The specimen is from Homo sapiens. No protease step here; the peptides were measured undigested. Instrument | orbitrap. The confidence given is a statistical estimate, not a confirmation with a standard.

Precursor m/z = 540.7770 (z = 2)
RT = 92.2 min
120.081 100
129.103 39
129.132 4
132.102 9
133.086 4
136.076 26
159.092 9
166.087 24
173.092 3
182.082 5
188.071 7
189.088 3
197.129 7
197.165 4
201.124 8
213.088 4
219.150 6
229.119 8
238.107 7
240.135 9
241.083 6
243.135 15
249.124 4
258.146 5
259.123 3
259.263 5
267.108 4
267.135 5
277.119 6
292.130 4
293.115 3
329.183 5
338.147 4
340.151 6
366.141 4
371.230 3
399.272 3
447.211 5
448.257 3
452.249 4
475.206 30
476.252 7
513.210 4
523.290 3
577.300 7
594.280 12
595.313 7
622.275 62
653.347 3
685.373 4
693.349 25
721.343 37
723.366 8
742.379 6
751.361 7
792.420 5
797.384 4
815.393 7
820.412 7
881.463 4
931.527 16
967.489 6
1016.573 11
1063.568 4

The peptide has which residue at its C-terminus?
Leucine or isoleucine, L/I.

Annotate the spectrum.
y1 +L 132.10
b2 +HE 267.11
b3 +A 338.15
b4 +H 475.21
b4^2 238.11
b5 +F 622.28
b6 +V 721.34
b7 +V 820.41
y2-H2O 243.14
a4 447.21
a5 594.28
a6 693.35
a7 792.42
internal VE-CO 201.12
internal VE 229.12
immonium F 120.08

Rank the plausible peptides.
1. HEAHFVVEL (prob. 0.99)

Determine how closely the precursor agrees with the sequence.
The calculated value is m/z 540.7773, and the resulting error is -0.5 ppm.

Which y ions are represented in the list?
y1.

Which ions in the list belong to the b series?
b2, b3, b4, b5, b6 and b7.

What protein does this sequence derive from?
NFX1-type zinc finger-containing protein 1 (ZNFX1, Q9P2E3), residues 1132 to 1140.